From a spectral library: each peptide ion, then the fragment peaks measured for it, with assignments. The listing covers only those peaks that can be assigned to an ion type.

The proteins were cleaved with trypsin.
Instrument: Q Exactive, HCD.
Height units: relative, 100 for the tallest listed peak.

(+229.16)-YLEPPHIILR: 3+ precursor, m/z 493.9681
136.076 [10%] (immonium Y), 158.092 [8%] (y1-NH3+)
175.119 [40%] (y1+), 199.180 [13%] (int. II-CO)
207.124 [8%] (int. PH-CO), 223.155 [18%] (int. HI-CO)
227.175 [9%] (int. II), 230.170 [46%] (whole tag)
235.119 [34%] (int. PH), 251.150 [16%] (int. HI)
271.176 [13%] (y2-NH3+), 288.202 [7%] (y2+)
326.218 [11%] (y5++), 348.202 [9%] (int. PHI)
364.234 [8%] (int. HII), 365.238 [23%] (a1+)
374.744 [4%] (y6++), 393.233 [70%] (b1+)
401.286 [18%] (y3+), 478.322 [15%] (a2+)
506.317 [58%] (b2+), 514.371 [34%] (y4+)
607.365 [17%] (a3+), 635.360 [100%] (b3+)
651.430 [21%] (y5+), 732.413 [5%] (b4+)
748.482 [19%] (y6+), 845.534 [5%] (y7+)
Estimated confidence: 0.99

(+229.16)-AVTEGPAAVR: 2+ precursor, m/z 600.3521
158.092 [14%] (y1-NH3+), 175.119 [54%] (y1+)
230.170 [100%] (whole tag), 240.134 [4%] (int. PAA)
257.160 [15%] (y5++), 273.212 [21%] (a1+)
274.187 [7%] (y2+), 297.155 [5%] (int. GPAA)
301.207 [42%] (b1+), 372.280 [13%] (a2+)
400.275 [26%] (b2+), 483.312 [6%] (b3-H2O+)
501.323 [13%] (b3+), 553.309 [8%] (y6-NH3+)
570.335 [41%] (y6+), 630.366 [5%] (b4+)
687.387 [72%] (b5+), 699.378 [7%] (y7+)
827.481 [13%] (a7+), 855.476 [22%] (b7+)
899.492 [15%] (y9+), 926.512 [17%] (b8+)
Estimated confidence: 0.99

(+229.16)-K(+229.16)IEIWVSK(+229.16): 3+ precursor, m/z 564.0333
159.091 [21%] (immonium W), 230.170 [100%] (whole tag)
376.275 [44%] (y1+), 415.280 [9%] (b3++)
463.307 [41%] (y2+), 562.375 [21%] (y3+)
587.427 [10%] (b1+), 700.512 [4%] (b2+)
748.454 [16%] (y4+), 801.559 [6%] (a3+)
829.553 [18%] (b3+), 861.539 [4%] (y5+)
942.638 [5%] (b4+)
Estimated confidence: 0.99

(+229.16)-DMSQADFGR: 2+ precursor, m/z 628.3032
120.081 [35%] (immonium F), 158.092 [26%] (y1-NH3+)
175.119 [43%] (y1+), 215.114 [17%] (y2-NH3+)
230.170 [100%] (whole tag), 232.140 [7%] (y2+)
239.105 [16%] (y4-NH3++), 345.196 [61%] (b1+)
362.181 [6%] (y3-NH3+), 379.208 [55%] (y3+)
448.242 [6%] (a2+), 476.237 [10%] (b2+)
563.268 [19%] (b3+), 663.333 [7%] (a4+)
691.326 [17%] (b4+), 877.391 [21%] (b6+)
911.403 [19%] (y8+)
Estimated confidence: 0.99